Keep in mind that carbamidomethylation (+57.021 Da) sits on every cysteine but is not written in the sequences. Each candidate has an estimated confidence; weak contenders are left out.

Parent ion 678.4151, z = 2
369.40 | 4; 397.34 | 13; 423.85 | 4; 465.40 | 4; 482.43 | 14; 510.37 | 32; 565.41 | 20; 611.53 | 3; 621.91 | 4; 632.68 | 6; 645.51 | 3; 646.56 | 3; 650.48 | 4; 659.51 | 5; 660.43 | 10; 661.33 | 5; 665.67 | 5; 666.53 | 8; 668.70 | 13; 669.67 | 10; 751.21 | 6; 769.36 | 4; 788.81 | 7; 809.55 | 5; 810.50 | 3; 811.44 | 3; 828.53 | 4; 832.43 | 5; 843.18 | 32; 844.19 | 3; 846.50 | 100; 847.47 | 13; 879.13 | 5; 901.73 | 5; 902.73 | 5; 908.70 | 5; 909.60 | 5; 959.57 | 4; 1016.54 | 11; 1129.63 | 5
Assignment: LLLGLPVTTATTR
Estimated confidence: confident
PTMs: none | Molecular formula: C61H110N16O18 | Mass error: -2.0 ppm | Cleavages seen: 7 of 12 | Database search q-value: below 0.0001 | Observed mass: 1354.816 Da
Fragment annotation:
369.40 | 4 a4; 397.34 | 13 b4; 423.85 | 4 y8(2+); 465.40 | 4 ?; 482.43 | 14 a5; 510.37 | 32 b5; 565.41 | 20 y11(2+); 611.53 | 3 ?; 621.91 | 4 y12(2+); 632.68 | 6 ?; 645.51 | 3 ?; 646.56 | 3 ?; 650.48 | 4 y6; 659.51 | 5 ?; 660.43 | 10 ?; 661.33 | 5 ?; 665.67 | 5 ?; 666.53 | 8 ?; 668.70 | 13 ?; 669.67 | 10 ?; 751.21 | 6 ?; 769.36 | 4 ?; 788.81 | 7 ?; 809.55 | 5 ?; 810.50 | 3 ?; 811.44 | 3 ?; 828.53 | 4 y8-H2O; 832.43 | 5 ?; 843.18 | 32 ?; 844.19 | 3 ?; 846.50 | 100 y8; 847.47 | 13 y8 13C; 879.13 | 5 ?; 901.73 | 5 ?; 902.73 | 5 ?; 908.70 | 5 b9; 909.60 | 5 ?; 959.57 | 4 y9; 1016.54 | 11 y10; 1129.63 | 5 y11

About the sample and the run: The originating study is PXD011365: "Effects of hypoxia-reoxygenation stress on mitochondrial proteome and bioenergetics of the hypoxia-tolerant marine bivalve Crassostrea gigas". Source species: Magallana gigas. Recorded for this sample: material: gill mitochondria; extract: phosphoprotein-enriched mitochondrial proteins. Cleaved with trypsin. Fragments were measured at unit resolution, so match them within 0.5 m/z.